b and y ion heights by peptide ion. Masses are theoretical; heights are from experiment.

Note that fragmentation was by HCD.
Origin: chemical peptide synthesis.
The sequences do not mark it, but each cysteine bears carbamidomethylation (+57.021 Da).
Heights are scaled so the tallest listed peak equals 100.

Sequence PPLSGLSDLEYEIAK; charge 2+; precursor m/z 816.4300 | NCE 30
147.113 / 77% y1
218.150 / 82% y2
308.197 / 19% b3
331.234 / 29% y3
565.334 / 32% b6
623.340 / 17% y5
752.383 / 17% y6
767.393 / 42% b8
767.904 / 81% y14^2
865.467 / 28% y7
1009.520 / 100% b10
1067.526 / 38% y9
1172.583 / 30% b11
1237.631 / 32% y11
1301.626 / 84% b12
1324.663 / 48% y12
1414.710 / 27% b13
1534.800 / 28% y14

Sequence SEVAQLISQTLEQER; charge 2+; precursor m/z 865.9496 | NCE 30
175.119 / 7% y1
217.082 / 28% b2
304.162 / 7% y2
316.150 / 26% b3
387.187 / 22% b4
432.220 / 14% y3
561.263 / 19% y4
628.330 / 22% b6
674.347 / 11% y5
741.414 / 8% b7
775.394 / 24% y6
903.453 / 13% y7
990.485 / 100% y8
1103.569 / 60% y9
1216.653 / 45% y10
1344.712 / 17% y11

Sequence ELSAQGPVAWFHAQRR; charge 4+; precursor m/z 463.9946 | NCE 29
175.119 / 7% y1
243.134 / 4% b2
265.662 / 1% y4^2
330.166 / 1% b3
334.191 / 4% y5^2
357.858 / 3% y8^3
390.881 / 1% y9^3
401.203 / 2% b4
407.725 / 15% y6^2
423.232 / 19% y10^3
442.239 / 8% y11^3
500.765 / 43% y7^2
530.316 / 1% y4
536.283 / 100% y8^2
575.310 / 1% y15^3
585.818 / 44% y9^2
634.344 / 35% y10^2
662.855 / 61% y11^2
667.375 / 1% y5
726.884 / 13% y12^2
762.403 / 1% y13^2
805.919 / 1% y14^2

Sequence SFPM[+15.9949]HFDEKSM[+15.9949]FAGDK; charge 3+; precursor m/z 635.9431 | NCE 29
147.113 / 20% y1
235.108 / 29% b2
262.140 / 3% y2
319.161 / 10% y3
386.171 / 2% y7^2
390.198 / 8% y4
450.218 / 3% y8^2
514.740 / 26% y9^2
572.253 / 2% y10^2
645.787 / 13% y11^2
714.317 / 41% y12^2
763.323 / 15% b6
771.334 / 23% y7
787.834 / 9% y13^2
836.361 / 100% y14^2
878.350 / 3% b7
899.429 / 3% y8
1143.499 / 7% y10
1290.567 / 3% y11
1427.626 / 3% y12

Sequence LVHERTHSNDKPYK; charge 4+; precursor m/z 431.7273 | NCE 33
147.113 / 37% y1
204.118 / 10% y3^2
213.160 / 10% b2
310.176 / 32% y2
407.229 / 44% y3
504.583 / 100% y12^3
535.324 / 14% y4
537.606 / 17% y13^3
595.289 / 9% b10^2
687.842 / 19% y11^2
756.371 / 9% y12^2

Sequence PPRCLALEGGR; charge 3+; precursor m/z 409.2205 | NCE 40
175.119 / 100% y1
195.113 / 7% b2
232.140 / 6% y2
256.126 / 14% b4^2
289.162 / 63% y3
312.668 / 13% b5^2
348.187 / 5% b6^2
351.214 / 3% b3
418.204 / 52% y4
511.245 / 5% b4
516.274 / 9% y9^2
531.289 / 36% y5
564.801 / 90% y10^2
602.326 / 21% y6
624.329 / 10% b5
695.366 / 21% b6
715.410 / 10% y7
808.450 / 5% b7
875.440 / 20% y8

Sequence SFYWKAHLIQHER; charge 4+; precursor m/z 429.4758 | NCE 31
175.119 / 71% y1
221.114 / 5% y3^2
235.108 / 18% b2
304.162 / 20% y2
341.685 / 9% y5^2
377.884 / 5% y9^3
398.227 / 7% y6^2
439.911 / 17% y10^3
441.220 / 38% y3
466.757 / 37% y7^2
494.265 / 43% y11^3
502.275 / 47% y8^2
517.266 / 4% b8^2
543.288 / 5% y12^3
566.323 / 100% y9^2
569.279 / 53% y4
573.808 / 6% b9^2
659.362 / 44% y10^2
682.363 / 50% y5
795.447 / 36% y6
932.506 / 10% y7
1003.543 / 15% y8

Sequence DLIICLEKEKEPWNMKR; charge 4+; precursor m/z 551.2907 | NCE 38
175.119 / 58% y1
229.118 / 51% b2
303.214 / 8% y2
342.202 / 7% b3
367.692 / 3% y5^2
416.218 / 62% y6^2
434.254 / 13% y3
529.949 / 3% y12^3
544.787 / 4% y8^2
548.297 / 41% y4
583.292 / 47% y13^3
609.308 / 8% y9^2
615.317 / 4% b5
620.987 / 30% y14^3
658.682 / 6% y15^3
673.356 / 33% y10^2
696.376 / 4% y16^3
734.377 / 22% y5
737.877 / 25% y11^2
794.419 / 41% y12^2
831.429 / 100% y6
874.435 / 95% y13^2
930.977 / 15% y14^2
960.472 / 22% y7
1088.567 / 17% y8
1217.609 / 12% y9
1345.704 / 3% y10

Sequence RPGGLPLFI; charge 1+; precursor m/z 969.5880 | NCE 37
254.161 / 56% b2
279.170 / 74% y2
368.204 / 46% b4
481.288 / 37% b5
489.307 / 60% y4
691.425 / 16% b7
813.487 / 15% y8
838.493 / 100% b8

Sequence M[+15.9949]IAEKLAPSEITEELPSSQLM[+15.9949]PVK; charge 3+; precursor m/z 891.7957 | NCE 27
147.113 / 6% y1
261.127 / 6% b2
332.164 / 4% b3
343.234 / 15% y3
461.206 / 3% b4
490.269 / 5% y4
501.768 / 30% y9^2
543.779 / 12% b10^2
558.310 / 6% y10^2
589.301 / 2% b5
600.321 / 11% b11^2
650.844 / 14% b12^2
702.385 / 5% b6
715.366 / 9% b13^2
773.423 / 28% b7
779.887 / 13% b14^2
818.444 / 4% y7
905.476 / 4% y8
1002.529 / 100% y9
1086.550 / 12% b10
1115.613 / 11% y10
1199.634 / 11% b11
1244.656 / 5% y11
1300.682 / 4% b12
1373.698 / 4% y12

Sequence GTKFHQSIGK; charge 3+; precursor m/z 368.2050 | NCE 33
147.113 / 100% y1
159.076 / 10% b2
159.113 / 7% y3^2
204.134 / 67% y2
317.218 / 12% y3
335.188 / 17% y6^2
350.182 / 9% b6^2
393.698 / 9% b7^2
404.250 / 23% y4
408.722 / 8% y7^2
472.769 / 5% y8^2
532.309 / 15% y5
571.299 / 12% b5
669.368 / 12% y6
816.436 / 6% y7